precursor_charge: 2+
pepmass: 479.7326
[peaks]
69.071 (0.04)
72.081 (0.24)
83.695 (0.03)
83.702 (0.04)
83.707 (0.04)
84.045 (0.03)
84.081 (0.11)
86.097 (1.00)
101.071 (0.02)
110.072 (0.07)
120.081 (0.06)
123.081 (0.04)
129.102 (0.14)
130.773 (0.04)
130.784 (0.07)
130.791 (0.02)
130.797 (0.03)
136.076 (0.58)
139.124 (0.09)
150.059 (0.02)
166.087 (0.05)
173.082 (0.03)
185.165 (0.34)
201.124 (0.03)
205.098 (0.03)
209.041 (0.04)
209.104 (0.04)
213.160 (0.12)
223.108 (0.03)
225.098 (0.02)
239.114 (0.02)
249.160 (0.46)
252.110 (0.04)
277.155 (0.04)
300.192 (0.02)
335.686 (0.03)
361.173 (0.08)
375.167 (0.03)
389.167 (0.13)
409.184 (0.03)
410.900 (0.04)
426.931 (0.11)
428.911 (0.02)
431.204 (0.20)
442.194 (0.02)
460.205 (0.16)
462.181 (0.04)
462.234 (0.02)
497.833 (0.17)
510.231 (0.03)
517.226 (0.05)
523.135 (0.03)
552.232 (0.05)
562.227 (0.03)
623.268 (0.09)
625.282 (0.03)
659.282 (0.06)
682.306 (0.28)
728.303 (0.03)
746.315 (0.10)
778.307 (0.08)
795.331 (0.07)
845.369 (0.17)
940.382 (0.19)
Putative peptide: IYGGHHAGF
Conf.: near certain
Chemical formula: C45H59N13O11
Calculated monoisotopic mass: 957.4457 Da
Precursor mass error: +5.2 ppm
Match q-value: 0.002
Protein's organism: Homo sapiens
Neutral mass: 957.451 Da
Order not fixed by the main ion series: G4-H5, H6-A7
Ion assignments: 166.087 is y1; 223.108 is y2; 431.204 is y4; 625.282 is y6; 682.306 is y7; 845.369 is y8; 277.155 is b2; 205.098 is y2-H2O; 249.160 is a2; 209.104 is internal-HA; 252.110 is internal-GGH; 389.167 is internal-GGHH; 86.097 is imm L/I; 110.072 is imm H; 120.081 is imm F; 136.076 is imm Y

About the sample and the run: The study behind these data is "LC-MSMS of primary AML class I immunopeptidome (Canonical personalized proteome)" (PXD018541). Organism of origin: Homo sapiens. The sample: material: leukemic blasts; clinical group: acute myeloid leukemia; extract: MHC class I peptides. Take into account that no protease digestion was applied to these peptides. The spectra were recorded on Q Exactive HF.